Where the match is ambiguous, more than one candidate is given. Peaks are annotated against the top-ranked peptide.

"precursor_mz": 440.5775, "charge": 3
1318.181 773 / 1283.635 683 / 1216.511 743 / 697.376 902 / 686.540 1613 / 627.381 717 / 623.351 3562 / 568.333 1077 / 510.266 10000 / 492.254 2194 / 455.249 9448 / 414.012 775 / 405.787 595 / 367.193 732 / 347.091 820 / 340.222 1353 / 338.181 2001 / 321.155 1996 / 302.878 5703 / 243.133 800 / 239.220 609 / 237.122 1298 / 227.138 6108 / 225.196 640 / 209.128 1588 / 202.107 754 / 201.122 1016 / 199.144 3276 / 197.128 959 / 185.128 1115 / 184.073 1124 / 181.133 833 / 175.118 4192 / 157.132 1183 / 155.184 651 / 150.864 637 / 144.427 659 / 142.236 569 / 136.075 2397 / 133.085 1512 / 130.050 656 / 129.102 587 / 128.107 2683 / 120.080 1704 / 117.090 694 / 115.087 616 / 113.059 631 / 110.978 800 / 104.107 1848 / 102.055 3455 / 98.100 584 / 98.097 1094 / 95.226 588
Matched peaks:
m/z 102.055: immonium E
m/z 128.107: a1
m/z 136.075: immonium Y
m/z 157.132: int AL-CO
m/z 175.118: y1
m/z 185.128: int AL
m/z 199.144: a2
m/z 209.128: b2-H2O
m/z 227.138: b2
m/z 243.133: int LE
m/z 321.155: y2-NH3
m/z 338.181: y2
m/z 340.222: b3
m/z 455.249: b4
m/z 492.254: y4-H2O
m/z 510.266: y4
m/z 568.333: b5
m/z 623.351: y5
m/z 697.376: b6
Best candidate: [+42.0106]-LALDLEIATYR
How sure: moderate
Not ruled out: [+42.0106]-LALDIEIATYR [very low]
Leucine and isoleucine cannot be told apart here.

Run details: Source species: Mus musculus. Heart lysates in RIPA buffer immunoprecipitated with anti-DBT, anti-MCCA or IgG on protein G beads; tryptic peptides analysed label-free by nanoLC C18 on Q Exactive HF, positive ESI, data-dependent acquisition. Sample details: genotype: wild type; treatment: anti-MCCA antibody pull-down. The protein sample was treated with trypsin for digestion. Precursors were fragmented using HCD.